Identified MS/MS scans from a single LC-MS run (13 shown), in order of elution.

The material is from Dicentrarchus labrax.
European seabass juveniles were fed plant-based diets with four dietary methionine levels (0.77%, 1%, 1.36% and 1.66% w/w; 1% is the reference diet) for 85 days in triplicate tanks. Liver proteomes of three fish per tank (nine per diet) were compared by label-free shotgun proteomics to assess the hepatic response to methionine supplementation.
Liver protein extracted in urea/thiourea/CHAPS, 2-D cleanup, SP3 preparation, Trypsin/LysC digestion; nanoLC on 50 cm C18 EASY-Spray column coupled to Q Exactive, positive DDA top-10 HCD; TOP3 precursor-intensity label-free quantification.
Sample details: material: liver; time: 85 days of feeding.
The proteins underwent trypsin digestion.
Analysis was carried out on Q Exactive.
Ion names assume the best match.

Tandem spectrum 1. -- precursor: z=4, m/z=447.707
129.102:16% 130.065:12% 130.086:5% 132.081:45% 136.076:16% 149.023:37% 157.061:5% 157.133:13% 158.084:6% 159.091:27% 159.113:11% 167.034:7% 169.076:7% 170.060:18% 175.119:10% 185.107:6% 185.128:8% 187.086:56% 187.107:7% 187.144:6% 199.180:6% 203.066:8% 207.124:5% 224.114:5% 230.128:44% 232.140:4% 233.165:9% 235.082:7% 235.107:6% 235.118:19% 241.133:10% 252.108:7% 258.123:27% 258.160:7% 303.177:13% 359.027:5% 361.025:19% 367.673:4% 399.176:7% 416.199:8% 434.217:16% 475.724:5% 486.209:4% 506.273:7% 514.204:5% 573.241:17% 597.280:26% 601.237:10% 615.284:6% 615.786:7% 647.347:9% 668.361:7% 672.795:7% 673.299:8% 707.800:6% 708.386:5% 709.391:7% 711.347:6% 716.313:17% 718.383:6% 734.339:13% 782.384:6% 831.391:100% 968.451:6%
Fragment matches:
175.119 y1
232.140 y2
303.177 y3
434.217 y4
597.280 y5
734.339 y6
367.673 y6²⁺
831.391 y7
416.199 y7²⁺
968.451 y8
615.284 y10²⁺
672.795 y11²⁺
716.313 y12²⁺
258.123 b2
707.800 y12-NH3²⁺
230.128 a2
159.113 internal-VS-CO
187.107 internal-VS
203.066 internal-SD
207.124 internal-HP-CO
224.114 internal-NH-CO
235.118 internal-HP
252.108 internal-NH
399.176 internal-FNH
514.204 internal-DFNH
136.076 immonium Y
159.091 immonium W
615.786 y10²⁺ isotope
673.299 y11²⁺ isotope
Hits:
#1 AWVSDFNHPHYMAGR [99%]

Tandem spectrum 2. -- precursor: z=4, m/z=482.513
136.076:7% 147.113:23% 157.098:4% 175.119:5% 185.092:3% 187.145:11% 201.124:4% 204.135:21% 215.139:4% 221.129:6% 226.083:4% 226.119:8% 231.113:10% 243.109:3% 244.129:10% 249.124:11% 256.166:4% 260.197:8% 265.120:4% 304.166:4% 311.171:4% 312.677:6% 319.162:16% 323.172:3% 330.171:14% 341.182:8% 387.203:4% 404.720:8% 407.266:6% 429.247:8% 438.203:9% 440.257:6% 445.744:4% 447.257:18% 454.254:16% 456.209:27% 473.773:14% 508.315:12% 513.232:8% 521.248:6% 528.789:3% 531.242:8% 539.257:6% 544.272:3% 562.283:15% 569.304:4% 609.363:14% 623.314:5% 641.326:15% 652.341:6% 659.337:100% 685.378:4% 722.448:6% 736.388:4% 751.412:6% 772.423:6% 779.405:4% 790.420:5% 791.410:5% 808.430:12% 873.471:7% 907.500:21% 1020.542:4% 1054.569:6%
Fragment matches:
147.113 y1
204.135 y2
319.162 y3
447.257 y4
562.283 y5
659.337 y6
330.171 y6²⁺
772.423 y7
873.471 y8
1020.542 y9
244.129 b2
539.257 b5
652.341 b6
751.412 b7
808.430 b8
404.720 b8²⁺
907.500 b9
454.254 b9²⁺
1054.569 b10
429.247 y4-H2O
544.272 y5-H2O
641.326 y6-H2O
226.119 b2-H2O
521.248 b5-H2O
790.420 b8-H2O
791.410 b8-NH3
445.744 b9-NH3²⁺
569.304 b11-H2O²⁺
157.098 internal-VG
187.145 internal-TI-CO
215.139 internal-TI
221.129 internal-FT-CO
231.113 internal-FT-H2O
249.124 internal-FT
256.166 internal-VGV
304.166 internal-GVF
341.182 internal-PDK
456.209 internal-PDKD
513.232 internal-PDKDG
Hits:
#1 KDGHTIVGVFTIPDKDGK [99%]

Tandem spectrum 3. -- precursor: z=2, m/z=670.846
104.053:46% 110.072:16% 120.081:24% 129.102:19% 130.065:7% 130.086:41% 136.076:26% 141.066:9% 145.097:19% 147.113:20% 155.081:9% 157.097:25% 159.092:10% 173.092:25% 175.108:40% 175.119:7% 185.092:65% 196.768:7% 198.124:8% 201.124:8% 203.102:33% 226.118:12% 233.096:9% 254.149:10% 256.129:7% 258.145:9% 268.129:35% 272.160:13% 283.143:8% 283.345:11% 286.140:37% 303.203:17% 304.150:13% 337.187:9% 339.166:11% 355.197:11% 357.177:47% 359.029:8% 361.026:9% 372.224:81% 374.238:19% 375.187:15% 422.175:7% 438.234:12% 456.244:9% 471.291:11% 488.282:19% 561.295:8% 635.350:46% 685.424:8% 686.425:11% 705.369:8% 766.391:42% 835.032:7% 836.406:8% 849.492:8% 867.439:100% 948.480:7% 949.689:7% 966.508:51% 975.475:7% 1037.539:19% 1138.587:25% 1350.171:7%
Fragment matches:
147.113 y1
303.203 y3
374.238 y4
488.282 y5
635.350 y6
766.391 y7
867.439 y8
966.508 y9
1037.539 y10
1138.587 y11
203.102 b2
304.150 b3
375.187 b4
129.102 y1-H2O
130.086 y1-NH3
185.092 b2-H2O
286.140 b3-H2O
357.177 b4-H2O
456.244 b5-H2O
175.108 a2
145.097 internal-TA-CO
155.081 internal-TA-H2O
157.097 internal-GV
173.092 internal-TA
201.124 internal-VT
233.096 internal-TM
254.149 internal-TAV-H2O
272.160 internal-TAV
104.053 immonium M
120.081 immonium F
Hits:
#1 TTTAVTMFNAGVK [99%]

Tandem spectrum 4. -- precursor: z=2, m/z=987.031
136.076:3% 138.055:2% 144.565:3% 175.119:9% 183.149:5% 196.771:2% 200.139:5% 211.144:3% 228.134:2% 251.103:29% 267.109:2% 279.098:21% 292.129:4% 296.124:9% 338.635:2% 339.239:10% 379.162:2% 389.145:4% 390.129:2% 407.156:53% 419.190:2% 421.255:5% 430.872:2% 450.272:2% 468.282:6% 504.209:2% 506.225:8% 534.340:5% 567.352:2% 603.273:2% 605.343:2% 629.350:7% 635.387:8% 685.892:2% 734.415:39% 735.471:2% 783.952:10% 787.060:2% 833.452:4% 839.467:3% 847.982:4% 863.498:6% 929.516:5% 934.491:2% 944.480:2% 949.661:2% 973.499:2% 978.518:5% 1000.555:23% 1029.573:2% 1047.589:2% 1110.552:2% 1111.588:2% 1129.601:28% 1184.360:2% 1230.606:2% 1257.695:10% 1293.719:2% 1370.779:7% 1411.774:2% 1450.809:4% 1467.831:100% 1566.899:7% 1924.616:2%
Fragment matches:
175.119 y1
421.255 y3
534.340 y4
635.387 y5
863.498 y7
1000.555 y8
1129.601 y9
1257.695 y10
629.350 y10²⁺
1370.779 y11
685.892 y11²⁺
1467.831 y12
734.415 y12²⁺
1566.899 y13
783.952 y13²⁺
847.982 y14²⁺
929.516 y15²⁺
279.098 b2
407.156 b3
506.225 b4
603.273 b5
973.499 b8
1110.552 b9
1111.588 y9-H2O
1450.809 y12-NH3
839.467 y14-NH3²⁺
389.145 b3-H2O
390.129 b3-NH3
251.103 a2
379.162 a3
978.518 precursor-NH3²⁺
183.149 internal-PL-CO
200.139 internal-QV-CO
211.144 internal-PL
228.134 internal-QV
267.109 internal-EH
292.129 internal-YQ
339.239 internal-PLK
468.282 internal-PLKE
605.343 internal-PLKEH
136.076 immonium Y
Hits:
#1 DYQVPLKEHEVTIFVR [99%]

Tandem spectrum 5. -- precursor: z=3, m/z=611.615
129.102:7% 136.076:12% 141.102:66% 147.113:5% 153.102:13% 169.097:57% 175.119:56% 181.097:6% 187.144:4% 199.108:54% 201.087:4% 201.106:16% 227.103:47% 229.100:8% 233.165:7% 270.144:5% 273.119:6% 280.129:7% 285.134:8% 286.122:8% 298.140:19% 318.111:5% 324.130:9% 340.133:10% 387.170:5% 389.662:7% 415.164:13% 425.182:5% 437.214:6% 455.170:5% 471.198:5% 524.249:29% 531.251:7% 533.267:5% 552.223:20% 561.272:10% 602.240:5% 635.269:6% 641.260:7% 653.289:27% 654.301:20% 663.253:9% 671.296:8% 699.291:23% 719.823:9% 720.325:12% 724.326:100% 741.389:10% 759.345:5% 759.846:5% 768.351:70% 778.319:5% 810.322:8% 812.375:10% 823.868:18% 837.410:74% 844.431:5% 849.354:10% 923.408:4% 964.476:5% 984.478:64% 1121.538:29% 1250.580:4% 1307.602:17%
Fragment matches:
175.119 y1
437.214 y3
524.249 y4
653.289 y5
724.326 y6
837.410 y7
984.478 y8
1121.538 y9
561.272 y9²⁺
1250.580 y10
1307.602 y11
654.301 y11²⁺
719.823 y12²⁺
768.351 y13²⁺
169.097 b2
298.140 b3
849.354 b8
425.182 b8²⁺
273.119 y2-NH3
759.345 y13-H2O²⁺
823.868 y14-H2O²⁺
280.129 b3-H2O
141.102 a2
270.144 a3
199.108 internal-PE-CO
201.087 internal-AE
201.106 internal-PM-CO
227.103 internal-PE
229.100 internal-PM
285.134 internal-HF
286.122 internal-PMG
318.111 internal-MGE
324.130 internal-GEH
415.164 internal-EPMG
455.170 internal-MGEH
471.198 internal-GEHF
552.223 internal-PMGEH
641.260 internal-PEPMGE
699.291 internal-PMGEHF
720.325 y12²⁺ isotope
759.846 y13-H2O²⁺ isotope
Hits:
#1 APEPMGEHFIAESFDR [99%]

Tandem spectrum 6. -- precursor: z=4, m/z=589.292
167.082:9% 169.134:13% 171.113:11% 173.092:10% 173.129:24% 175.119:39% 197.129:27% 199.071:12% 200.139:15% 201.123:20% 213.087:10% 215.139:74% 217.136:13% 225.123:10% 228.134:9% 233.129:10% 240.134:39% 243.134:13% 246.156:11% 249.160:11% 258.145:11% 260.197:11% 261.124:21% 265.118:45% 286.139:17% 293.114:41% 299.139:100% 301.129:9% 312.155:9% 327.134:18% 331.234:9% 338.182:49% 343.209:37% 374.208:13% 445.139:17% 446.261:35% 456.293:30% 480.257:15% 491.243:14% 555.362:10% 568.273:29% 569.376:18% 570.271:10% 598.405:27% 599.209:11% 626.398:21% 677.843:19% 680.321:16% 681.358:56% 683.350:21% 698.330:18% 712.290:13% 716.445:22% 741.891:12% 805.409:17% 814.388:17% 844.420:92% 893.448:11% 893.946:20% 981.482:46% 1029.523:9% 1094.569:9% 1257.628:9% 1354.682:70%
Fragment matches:
175.119 y1
338.182 y2
568.273 y4
681.358 y5
844.420 y6
981.482 y7
491.243 y7²⁺
1094.569 y8
1257.628 y9
1354.682 y10
677.843 y10²⁺
741.891 y11²⁺
893.448 y14²⁺
327.134 b2
893.946 b14²⁺
299.139 a2
374.208 internal-PYI
Hits:
#1 YYEISSEKPYIHYLTEYR [90%]

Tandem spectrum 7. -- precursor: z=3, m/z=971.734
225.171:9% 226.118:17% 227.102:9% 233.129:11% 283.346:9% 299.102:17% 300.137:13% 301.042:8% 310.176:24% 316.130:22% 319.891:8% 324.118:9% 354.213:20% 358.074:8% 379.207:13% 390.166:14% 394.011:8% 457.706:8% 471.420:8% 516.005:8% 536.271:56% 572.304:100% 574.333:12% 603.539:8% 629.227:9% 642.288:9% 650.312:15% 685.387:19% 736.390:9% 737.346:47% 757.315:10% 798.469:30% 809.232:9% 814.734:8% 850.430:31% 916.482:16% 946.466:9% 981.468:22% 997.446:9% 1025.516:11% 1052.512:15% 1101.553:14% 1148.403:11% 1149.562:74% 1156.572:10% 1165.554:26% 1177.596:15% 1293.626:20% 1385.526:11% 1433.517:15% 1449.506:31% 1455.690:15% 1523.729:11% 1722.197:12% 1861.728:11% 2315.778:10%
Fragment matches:
310.176 y2
536.271 y4
650.312 y5
737.346 y6
850.430 y7
981.468 y8
1052.512 y9
1149.562 y10
642.288 b5
757.315 b6
1449.506 b12
300.137 internal-PAM
390.166 internal-PEY
Hits:
#1 KPDDWDEDM[Oxidation]DGEWEPAMISNPEYK [98%]

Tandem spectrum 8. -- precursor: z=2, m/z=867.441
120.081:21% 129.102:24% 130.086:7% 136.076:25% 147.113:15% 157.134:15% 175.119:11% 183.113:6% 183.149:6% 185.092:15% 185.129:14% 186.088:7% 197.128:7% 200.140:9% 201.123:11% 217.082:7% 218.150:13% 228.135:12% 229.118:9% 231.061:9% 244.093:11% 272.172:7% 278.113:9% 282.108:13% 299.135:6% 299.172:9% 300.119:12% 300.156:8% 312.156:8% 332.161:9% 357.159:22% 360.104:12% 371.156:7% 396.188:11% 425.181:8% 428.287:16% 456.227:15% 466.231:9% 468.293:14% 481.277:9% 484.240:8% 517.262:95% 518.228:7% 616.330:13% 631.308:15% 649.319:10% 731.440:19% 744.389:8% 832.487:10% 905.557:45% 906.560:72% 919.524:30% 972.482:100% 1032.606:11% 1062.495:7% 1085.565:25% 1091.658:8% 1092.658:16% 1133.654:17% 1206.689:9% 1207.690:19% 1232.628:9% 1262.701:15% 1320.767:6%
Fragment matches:
147.113 y1
218.150 y2
517.262 y5
616.330 y6
744.389 y7
972.482 y9
1085.565 y10
1232.628 y11
185.129 b2
300.156 b3
649.319 b6
129.102 y1-H2O
130.086 y1-NH3
200.140 y2-H2O
201.123 y2-NH3
484.240 b5-H2O
631.308 b6-H2O
157.134 a2
282.108 internal-PSD-H2O
300.119 internal-PSD
357.159 internal-PMQ
371.156 internal-PSDA
456.227 internal-PMQV
120.081 immonium F
Hits:
#1 ALDTTFIPMQVPSDAK [99%]

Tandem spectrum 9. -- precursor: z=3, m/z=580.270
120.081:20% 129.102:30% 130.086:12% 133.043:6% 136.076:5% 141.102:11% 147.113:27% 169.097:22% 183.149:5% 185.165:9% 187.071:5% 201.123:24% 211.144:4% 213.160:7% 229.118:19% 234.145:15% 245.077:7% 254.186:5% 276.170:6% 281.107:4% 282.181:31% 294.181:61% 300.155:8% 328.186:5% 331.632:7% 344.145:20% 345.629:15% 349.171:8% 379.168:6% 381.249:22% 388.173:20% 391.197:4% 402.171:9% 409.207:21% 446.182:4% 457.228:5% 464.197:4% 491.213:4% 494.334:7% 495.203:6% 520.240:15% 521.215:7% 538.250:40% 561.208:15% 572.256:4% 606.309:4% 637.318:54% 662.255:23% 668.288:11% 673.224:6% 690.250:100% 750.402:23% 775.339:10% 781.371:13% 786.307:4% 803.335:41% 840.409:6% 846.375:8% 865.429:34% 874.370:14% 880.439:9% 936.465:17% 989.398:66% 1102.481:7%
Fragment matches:
147.113 y1
294.181 y2
409.207 y3
538.250 y4
637.318 y5
750.402 y6
865.429 y7
936.465 y8
446.182 b3
561.208 b4
281.107 b4²⁺
690.250 b5
345.629 b5²⁺
803.335 b6
402.171 b6²⁺
874.370 b7
989.398 b8
495.203 b8²⁺
1102.481 b9
129.102 y1-H2O
130.086 y1-NH3
276.170 y2-H2O
391.197 y3-H2O
520.240 y4-H2O
781.371 y13-NH3²⁺
673.224 b5-NH3
786.307 b6-NH3
133.043 a1
662.255 a5
775.339 a6
846.375 a7
185.165 internal-LV-CO
187.071 internal-AD
201.123 internal-DL-CO
213.160 internal-LV
229.118 internal-DL
245.077 internal-DE
300.155 internal-LAD
328.186 internal-DLV
344.145 internal-VED
457.228 internal-DLVE
491.213 internal-VEDF
120.081 immonium F
Hits:
#1 C[Carbamidomethyl]ERDELADLVEDFK [99%]

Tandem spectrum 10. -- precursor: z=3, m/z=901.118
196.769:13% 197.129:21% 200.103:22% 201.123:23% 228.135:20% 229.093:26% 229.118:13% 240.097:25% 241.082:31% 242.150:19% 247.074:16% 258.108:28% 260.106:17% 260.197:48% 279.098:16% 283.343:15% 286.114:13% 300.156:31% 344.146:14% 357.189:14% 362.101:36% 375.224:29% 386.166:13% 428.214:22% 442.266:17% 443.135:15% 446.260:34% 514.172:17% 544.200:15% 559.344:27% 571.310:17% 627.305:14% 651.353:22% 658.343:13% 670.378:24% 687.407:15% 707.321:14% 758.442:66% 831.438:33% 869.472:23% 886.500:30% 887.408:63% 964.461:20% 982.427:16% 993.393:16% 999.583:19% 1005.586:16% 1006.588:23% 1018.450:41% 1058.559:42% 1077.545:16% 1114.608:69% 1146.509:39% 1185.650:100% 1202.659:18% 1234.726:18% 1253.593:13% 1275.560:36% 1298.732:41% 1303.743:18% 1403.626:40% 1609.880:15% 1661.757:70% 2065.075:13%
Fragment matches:
260.197 y2
375.224 y3
446.260 y4
559.344 y5
687.407 y6
758.442 y7
886.500 y8
999.583 y9
1114.608 y10
1185.650 y11
1298.732 y12
442.266 b4
571.310 b5
658.343 b6
887.408 b8
1018.450 b9
1146.509 b10
1275.560 b11
1403.626 b12
670.378 y6-NH3
869.472 y8-NH3
200.103 internal-QA
201.123 internal-DL-CO
229.118 internal-DL
240.097 internal-QE-H2O
242.150 internal-QI
247.074 internal-DM
258.108 internal-QE
260.106 internal-MQ
300.156 internal-IAD
386.166 internal-QEQ
428.214 internal-QIAD
Hits:
#1 KLEAESNDMQEQIADLQAQIADLK [99%]

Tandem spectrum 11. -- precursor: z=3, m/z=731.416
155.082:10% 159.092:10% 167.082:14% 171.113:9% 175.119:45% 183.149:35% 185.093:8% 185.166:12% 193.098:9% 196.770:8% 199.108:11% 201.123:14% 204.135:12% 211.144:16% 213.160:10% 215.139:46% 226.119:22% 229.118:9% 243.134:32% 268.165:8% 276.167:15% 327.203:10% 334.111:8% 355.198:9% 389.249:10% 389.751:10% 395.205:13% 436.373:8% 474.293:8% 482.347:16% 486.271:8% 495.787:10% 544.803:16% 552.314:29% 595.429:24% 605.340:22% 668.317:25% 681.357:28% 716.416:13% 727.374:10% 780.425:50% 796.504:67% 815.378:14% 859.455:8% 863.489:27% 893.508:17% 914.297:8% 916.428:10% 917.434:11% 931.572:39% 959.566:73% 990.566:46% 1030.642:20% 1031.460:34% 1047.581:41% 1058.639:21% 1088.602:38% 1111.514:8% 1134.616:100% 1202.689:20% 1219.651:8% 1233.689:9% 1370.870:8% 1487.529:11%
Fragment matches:
175.119 y1
276.167 y2
389.249 y3
552.314 y4
681.357 y5
780.425 y6
893.508 y7
990.566 y8
495.787 y8²⁺
1047.581 y9
1134.616 y10
1233.689 y11
482.347 b4
595.429 b5
796.504 b8
959.566 b9
1058.639 b10
1202.689 b12
389.751 b8-H2O²⁺
931.572 a9
1030.642 a10
155.082 internal-GP
171.113 internal-LG
183.149 internal-PI-CO
185.166 internal-VL-CO
201.123 internal-VE-CO
211.144 internal-PI
213.160 internal-VL
215.139 internal-LT
229.118 internal-VE
268.165 internal-GPI
355.198 internal-SGPI
Hits:
#1 RVLLLGSGYVSGPIVEYLTR [90%]

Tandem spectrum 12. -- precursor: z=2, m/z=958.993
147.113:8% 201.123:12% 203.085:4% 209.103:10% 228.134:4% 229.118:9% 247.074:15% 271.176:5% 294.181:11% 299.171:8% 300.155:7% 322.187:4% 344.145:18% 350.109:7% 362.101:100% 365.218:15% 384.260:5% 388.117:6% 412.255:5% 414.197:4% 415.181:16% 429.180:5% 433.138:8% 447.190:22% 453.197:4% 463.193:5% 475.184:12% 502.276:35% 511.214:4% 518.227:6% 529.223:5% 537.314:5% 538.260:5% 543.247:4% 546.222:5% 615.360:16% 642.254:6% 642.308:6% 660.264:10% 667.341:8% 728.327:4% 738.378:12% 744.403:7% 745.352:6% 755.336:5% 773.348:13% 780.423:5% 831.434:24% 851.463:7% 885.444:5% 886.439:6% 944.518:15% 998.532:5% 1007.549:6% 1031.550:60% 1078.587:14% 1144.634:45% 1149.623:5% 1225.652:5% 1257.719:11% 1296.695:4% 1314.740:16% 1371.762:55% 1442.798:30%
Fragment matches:
147.113 y1
294.181 y2
365.218 y3
502.276 y4
615.360 y5
744.403 y6
831.434 y7
944.518 y8
1031.550 y9
1144.634 y10
1257.719 y11
1314.740 y12
1371.762 y13
1442.798 y14
247.074 b2
362.101 b3
475.184 b4
546.222 b5
660.264 b7
773.348 b8
886.439 b9
642.254 b7-H2O
755.336 b8-H2O
447.190 a4
518.227 a5
745.352 a8
201.123 internal-IS
209.103 internal-HA
228.134 internal-GGL
229.118 internal-DL
299.171 internal-LAGG
300.155 internal-DLA
322.187 internal-LHA
344.145 internal-DDL
415.181 internal-DDLA
Hits:
#1 MDDLAGGLISLSELHAFK [99%]

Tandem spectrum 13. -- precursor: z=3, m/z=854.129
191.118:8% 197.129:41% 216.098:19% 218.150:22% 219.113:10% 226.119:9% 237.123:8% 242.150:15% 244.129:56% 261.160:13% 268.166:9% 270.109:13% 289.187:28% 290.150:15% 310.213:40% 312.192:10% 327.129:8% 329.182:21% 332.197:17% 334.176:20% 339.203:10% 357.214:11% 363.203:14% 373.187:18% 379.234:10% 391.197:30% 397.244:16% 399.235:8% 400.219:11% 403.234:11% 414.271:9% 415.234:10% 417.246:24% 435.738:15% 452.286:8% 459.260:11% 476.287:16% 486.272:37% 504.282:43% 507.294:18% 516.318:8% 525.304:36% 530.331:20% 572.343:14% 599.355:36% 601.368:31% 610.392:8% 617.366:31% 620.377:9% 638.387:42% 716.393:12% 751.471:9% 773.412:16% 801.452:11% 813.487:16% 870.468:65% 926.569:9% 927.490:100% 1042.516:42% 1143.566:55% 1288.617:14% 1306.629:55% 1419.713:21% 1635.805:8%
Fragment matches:
218.150 y2
289.187 y3
417.246 y4
530.331 y5
601.368 y6
716.393 y7
773.412 y8
870.468 y9
435.738 y9²⁺
927.490 y10
1042.516 y11
1143.566 y12
1306.629 y13
1419.713 y14
244.129 b3
391.197 b4
504.282 b5
617.366 b6
813.487 b8
926.569 b9
399.235 y4-H2O
400.219 y4-NH3
1288.617 y13-H2O
226.119 b3-H2O
373.187 b4-H2O
486.272 b5-H2O
599.355 b6-H2O
363.203 a4
476.287 a5
191.118 internal-AF-CO
197.129 internal-PV
216.098 internal-SQ
219.113 internal-AF
242.150 internal-QI
261.160 internal-FL
270.109 internal-DGP
290.150 internal-AAF
310.213 internal-LPV
327.129 internal-DGPG
329.182 internal-LSQ
332.197 internal-AFL
397.244 internal-PVLS
403.234 internal-AAFL
525.304 internal-PVLSQ
638.387 internal-PVLSQI
Hits:
#1 TAAFLLPVLSQIYTDGPGDALQAAK [99%]